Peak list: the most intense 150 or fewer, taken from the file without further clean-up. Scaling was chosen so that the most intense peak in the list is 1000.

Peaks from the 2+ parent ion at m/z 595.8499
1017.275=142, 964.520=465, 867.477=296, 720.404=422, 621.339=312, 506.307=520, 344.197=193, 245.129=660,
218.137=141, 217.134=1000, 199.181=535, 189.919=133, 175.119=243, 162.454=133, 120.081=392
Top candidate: LIPFVDAFLR
Estimated confidence: near certain
Modified residues: none
Formula: C59H91N13O13
Error: -0.6 ppm
Protein match: Ribosome maturation factor RimM (rimM, Q0KD80)
Residues: 196-205
Annotated peaks: 120.081 is imm. F, 175.119 is y1, 199.181 is a2, 217.134 is internal PF-CO, 218.137 is internal PF-CO M+1, 245.129 is internal PF, 344.197 is internal PFV, 506.307 is y4, 621.339 is y5, 720.404 is y6, 867.477 is y7, 964.520 is y8

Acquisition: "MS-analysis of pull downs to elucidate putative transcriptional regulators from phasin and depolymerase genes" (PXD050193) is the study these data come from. Organism: Cupriavidus necator H16. Experimental condition: strain: Re2058/pCB113 (derived from H16); material: promoter pull-down eluate from crude protein extract; medium: mineral salts medium with canola oil and urea; treatment: promoter DNA pull-down. Digestion of the proteins employed trypsin. Data acquired on Q Exactive HF. Fragment peaks have been charge-reduced to 1+ wherever their charge could be determined.